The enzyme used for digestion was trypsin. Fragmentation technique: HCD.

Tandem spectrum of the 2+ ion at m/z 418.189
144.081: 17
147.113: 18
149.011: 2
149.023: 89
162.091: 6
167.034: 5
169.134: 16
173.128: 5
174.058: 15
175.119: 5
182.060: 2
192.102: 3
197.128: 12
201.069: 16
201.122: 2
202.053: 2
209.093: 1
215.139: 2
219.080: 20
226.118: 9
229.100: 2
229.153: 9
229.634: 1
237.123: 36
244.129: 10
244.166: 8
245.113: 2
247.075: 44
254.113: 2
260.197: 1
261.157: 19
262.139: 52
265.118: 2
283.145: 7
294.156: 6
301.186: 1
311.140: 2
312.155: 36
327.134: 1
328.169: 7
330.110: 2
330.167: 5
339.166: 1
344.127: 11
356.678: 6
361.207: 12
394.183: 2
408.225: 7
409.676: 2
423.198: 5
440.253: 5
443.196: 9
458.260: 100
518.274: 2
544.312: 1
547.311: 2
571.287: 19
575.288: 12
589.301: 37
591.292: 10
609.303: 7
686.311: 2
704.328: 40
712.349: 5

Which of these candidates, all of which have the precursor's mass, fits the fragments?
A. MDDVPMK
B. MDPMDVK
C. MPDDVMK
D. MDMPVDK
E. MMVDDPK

D, that is, MDMPVDK.

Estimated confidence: very strong, 99%
Marked peaks:
ion	m/z
y_1	147.113
int(PV-CO)	169.134
int(PV)	197.128
a_2	219.080
int(MP)	229.100
y_4++	229.634
y_2-H2O	244.129
y_2-NH3	245.113
b_2	247.075
y_2	262.139
int(PVD)	312.155
int(MPV)	328.169
int(DMP)	344.127
y_3	361.207
precursor-NH3++	409.676
y_4-H2O	440.253
int(DMPV)	443.196
y_4	458.260
y_5-H2O	571.287
y_5	589.301
y_6-H2O	686.311
y_6	704.328